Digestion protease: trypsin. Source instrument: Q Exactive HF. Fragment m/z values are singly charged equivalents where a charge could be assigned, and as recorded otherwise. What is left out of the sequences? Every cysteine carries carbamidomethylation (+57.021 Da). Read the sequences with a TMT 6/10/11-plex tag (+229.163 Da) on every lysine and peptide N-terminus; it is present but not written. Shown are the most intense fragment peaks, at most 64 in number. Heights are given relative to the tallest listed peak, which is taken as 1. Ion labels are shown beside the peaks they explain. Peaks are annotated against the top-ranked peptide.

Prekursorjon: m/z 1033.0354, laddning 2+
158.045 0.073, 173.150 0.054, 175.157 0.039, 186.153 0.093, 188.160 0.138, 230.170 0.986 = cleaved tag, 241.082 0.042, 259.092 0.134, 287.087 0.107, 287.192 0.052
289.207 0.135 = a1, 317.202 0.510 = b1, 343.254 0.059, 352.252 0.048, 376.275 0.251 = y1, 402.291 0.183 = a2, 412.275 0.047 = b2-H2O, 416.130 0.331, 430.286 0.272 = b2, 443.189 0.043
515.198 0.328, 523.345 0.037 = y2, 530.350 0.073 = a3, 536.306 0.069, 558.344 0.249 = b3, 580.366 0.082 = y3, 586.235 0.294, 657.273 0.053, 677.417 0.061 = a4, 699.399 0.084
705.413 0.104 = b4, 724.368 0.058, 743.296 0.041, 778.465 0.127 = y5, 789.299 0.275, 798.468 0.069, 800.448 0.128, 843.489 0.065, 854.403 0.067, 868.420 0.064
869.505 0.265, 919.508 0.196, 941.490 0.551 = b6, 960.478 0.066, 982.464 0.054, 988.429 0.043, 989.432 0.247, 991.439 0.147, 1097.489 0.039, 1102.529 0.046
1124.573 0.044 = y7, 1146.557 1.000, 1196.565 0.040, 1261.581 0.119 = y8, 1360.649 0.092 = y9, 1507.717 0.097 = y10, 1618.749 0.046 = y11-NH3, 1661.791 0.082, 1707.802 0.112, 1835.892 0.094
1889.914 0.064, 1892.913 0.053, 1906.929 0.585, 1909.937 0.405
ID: SIQFVDWCPTGFK plus a sodium ion in place of a proton (+21.982 Da), site not determined
How sure: 90%
Alternative assignments: n/a
Measured neutral mass: 2064.056 Da